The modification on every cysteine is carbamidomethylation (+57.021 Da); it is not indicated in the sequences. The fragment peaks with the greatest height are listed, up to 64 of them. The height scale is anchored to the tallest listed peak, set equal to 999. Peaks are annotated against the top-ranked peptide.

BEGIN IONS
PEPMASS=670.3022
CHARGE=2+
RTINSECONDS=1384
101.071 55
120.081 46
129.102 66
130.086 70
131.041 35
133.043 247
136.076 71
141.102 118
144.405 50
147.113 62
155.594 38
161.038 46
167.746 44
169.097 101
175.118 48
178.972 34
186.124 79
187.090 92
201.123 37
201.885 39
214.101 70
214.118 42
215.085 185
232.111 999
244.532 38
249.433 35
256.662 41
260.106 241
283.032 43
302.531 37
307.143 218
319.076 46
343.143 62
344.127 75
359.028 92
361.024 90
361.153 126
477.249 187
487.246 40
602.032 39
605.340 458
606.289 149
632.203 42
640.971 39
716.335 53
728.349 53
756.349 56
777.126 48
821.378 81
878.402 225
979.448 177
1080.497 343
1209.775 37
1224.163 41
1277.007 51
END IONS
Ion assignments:
147.113 → y1
307.143 → y2
477.249 → y4
606.289 → y5
821.378 → y7
878.402 → y8
979.448 → y9
1080.497 → y10
260.106 → b2
361.153 → b3
129.102 → y1-18
130.086 → y1-17
716.335 → y6-18
343.143 → b3-18
133.043 → a1
232.111 → a2
201.123 → int VT
101.071 → imm(Q)
Rank 1: CVTTGSQEGLCK
ID confidence: 0.99
Alternative assignments: -
Mods: only the fixed ones | Monoisotopic mass: 1338.5908 Da | Precursor mass error: -0.7 ppm | Intensity explained: 57% | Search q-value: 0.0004 | From protein: Kynurenine/alpha-aminoadipate aminotransferase, mitochondrial (AADAT, A0A671W152) | Protein's organism: Sparus aurata | Precursor neutral mass: 1338.590 Da | Specificity: one end was not made by the enzyme | Residues the ladder does not order: C1-V2, S6-Q7, G9-L10

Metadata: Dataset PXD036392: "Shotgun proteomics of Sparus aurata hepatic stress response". Organism: Sparus aurata. enzyme=trypsin. MS/MS acquired on Q Exactive.